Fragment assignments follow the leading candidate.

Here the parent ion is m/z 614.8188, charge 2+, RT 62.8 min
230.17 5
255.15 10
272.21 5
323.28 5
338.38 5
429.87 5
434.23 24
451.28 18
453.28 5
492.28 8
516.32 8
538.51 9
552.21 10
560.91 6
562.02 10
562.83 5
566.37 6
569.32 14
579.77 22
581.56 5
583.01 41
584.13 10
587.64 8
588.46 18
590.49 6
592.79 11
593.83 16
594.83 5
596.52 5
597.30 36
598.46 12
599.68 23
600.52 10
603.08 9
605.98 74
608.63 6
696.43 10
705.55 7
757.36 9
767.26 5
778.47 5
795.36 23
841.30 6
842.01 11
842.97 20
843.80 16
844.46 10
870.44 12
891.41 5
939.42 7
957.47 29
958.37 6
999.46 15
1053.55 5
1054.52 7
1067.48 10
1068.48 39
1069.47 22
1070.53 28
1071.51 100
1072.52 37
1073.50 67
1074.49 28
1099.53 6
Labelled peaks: 272.21 y2 +PR, 795.36 y6, 434.23 b1 +[TMTpro]-E, 597.30 b2 +Y, 757.36 b3 +C[Carbamidomethyl], 870.44 b4 +L, 957.47 b5 +S, 1054.52 b6 +P, 255.15 y2-NH3, 939.42 b5-H2O, 569.32 a2, 605.98 parent-H2O^2, 598.46 b2 M+1, 958.37 b5 M+1
Best match: [TMTpro]-EYC[Carbamidomethyl]LSPR (prob. 0.98)
Mods: a TMTpro tag on the N-terminus and carbamidomethylation on C3; Calculated monoisotopic mass: 1227.6242 Da; Error: -1.0 ppm; Matched intensity: 26%; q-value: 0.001; Precursor neutral mass: 1227.623 Da; Order not shown by the fragments: none

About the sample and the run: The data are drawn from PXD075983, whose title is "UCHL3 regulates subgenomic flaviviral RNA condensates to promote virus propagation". Sample from Homo sapiens. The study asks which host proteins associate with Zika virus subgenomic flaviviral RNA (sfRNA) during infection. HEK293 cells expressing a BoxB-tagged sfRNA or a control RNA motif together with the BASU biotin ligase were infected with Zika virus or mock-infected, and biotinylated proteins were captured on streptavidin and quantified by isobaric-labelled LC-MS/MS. Experimental condition: strain: HEK293; material: streptavidin pulldown of cell lysate; extract: biotinylated proteins (BASU proximity labelling, streptavidin enrichment); mixed conditions: ZIKV sfRNA-BoxB or control RNA motif, Zika virus or mock infection. The peptides result from digestion with trypsin. For these measurements the instrument was Q Exactive HF and fragmentation was done by CID. Expect fragment mass errors of up to 0.5 m/z.